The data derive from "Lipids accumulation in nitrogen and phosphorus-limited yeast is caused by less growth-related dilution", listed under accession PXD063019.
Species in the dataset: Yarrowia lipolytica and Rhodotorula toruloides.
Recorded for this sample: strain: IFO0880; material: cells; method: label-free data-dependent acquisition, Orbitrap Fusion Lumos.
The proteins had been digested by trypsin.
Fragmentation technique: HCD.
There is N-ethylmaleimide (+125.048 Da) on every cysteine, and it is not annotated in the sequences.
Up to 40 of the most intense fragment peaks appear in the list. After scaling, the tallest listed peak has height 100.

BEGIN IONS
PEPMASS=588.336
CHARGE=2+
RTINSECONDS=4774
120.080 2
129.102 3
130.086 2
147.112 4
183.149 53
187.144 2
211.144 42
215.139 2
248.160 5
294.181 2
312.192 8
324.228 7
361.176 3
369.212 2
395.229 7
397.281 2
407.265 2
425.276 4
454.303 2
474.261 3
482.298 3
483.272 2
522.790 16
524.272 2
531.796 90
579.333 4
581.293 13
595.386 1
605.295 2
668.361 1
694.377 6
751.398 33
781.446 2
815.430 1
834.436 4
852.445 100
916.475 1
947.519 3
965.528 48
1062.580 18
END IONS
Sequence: LPITGLGEFTK
Confidence in the match: firm, 99%
Also possible: -
Modified residues: none
Formula: C55H90N12O16
Theoretical neutral mass: 1174.6598 Da
Bonds covered: 10 of 10
Observed mass: 1174.657 Da
Specificity: one end was not made by the enzyme
Stretches of unproven order: none
Labelled peaks:
147.112,y1
248.160,y2
395.229,y3
524.272,y4
581.293,y5
694.377,y6
751.398,y7
852.445,y8
965.528,y9
483.272,y9++
1062.580,y10
531.796,y10++
211.144,b2
324.228,b3
425.276,b4
482.298,b5
595.386,b6
781.446,b8
129.102,y1-H2O
130.086,y1-NH3
834.436,y8-H2O
947.519,y9-H2O
474.261,y9-H2O++
522.790,y10-H2O++
407.265,b4-H2O
183.149,a2
397.281,a4
454.303,a5
579.333,p-H2O++
187.144,internal IT-CO
215.139,internal IT
294.181,internal PIT-H2O
312.192,internal PIT
369.212,internal PITG
120.080,F immonium